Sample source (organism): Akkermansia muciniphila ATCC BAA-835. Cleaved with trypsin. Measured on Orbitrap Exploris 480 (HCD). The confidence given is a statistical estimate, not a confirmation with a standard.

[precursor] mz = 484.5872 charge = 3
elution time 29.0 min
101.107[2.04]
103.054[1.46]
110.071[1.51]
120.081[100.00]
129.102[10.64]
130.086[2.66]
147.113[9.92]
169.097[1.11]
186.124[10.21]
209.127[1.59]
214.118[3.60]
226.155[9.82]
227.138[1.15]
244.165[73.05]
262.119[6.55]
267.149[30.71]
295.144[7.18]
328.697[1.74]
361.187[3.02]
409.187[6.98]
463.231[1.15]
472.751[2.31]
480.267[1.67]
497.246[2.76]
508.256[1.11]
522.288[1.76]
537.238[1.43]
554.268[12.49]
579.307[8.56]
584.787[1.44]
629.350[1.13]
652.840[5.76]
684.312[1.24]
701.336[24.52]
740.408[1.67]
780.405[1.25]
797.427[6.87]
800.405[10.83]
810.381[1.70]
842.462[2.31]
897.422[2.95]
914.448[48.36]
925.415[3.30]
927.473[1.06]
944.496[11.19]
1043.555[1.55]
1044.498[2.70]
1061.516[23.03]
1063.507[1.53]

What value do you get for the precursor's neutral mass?
1450.740 Da; that is (m/z − 1.00728) times 3.

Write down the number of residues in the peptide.
12 residues.

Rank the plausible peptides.
FFNVFGPRQDPK 0.99

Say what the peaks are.
* 101.107 = imm K
* 120.081 = imm F
* 129.102 = y1-18
* 130.086 = y1-17
* 147.113 = y1
* 186.124 = internal NV-28
* 214.118 = internal NV
* 226.155 = y2-18
* 227.138 = y2-17
* 244.165 = y2
* 262.119 = internal FN
* 267.149 = a2
* 295.144 = b2
* 361.187 = internal FNV
* 409.187 = b3
* 472.751 = y8^2+
* 497.246 = internal PRQD
* 508.256 = b4
* 522.288 = y9^2+
* 579.307 = y10^2+
* 652.840 = y11^2+
* 740.408 = y6
* 780.405 = y7-17
* 797.427 = y7
* 927.473 = y8-17
* 944.496 = y8
* 1043.555 = y9

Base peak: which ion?
That's imm F at m/z 120.081, in other words the immonium ion of phenylalanine.

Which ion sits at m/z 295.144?
m/z 295.144 = b2; the first 2 residues (FF), charge 1+.

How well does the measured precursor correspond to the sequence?
The calculated m/z comes out at 484.5859, for an error of +2.8 ppm.

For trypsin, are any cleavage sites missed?
The number of missed sites is 1: after R8.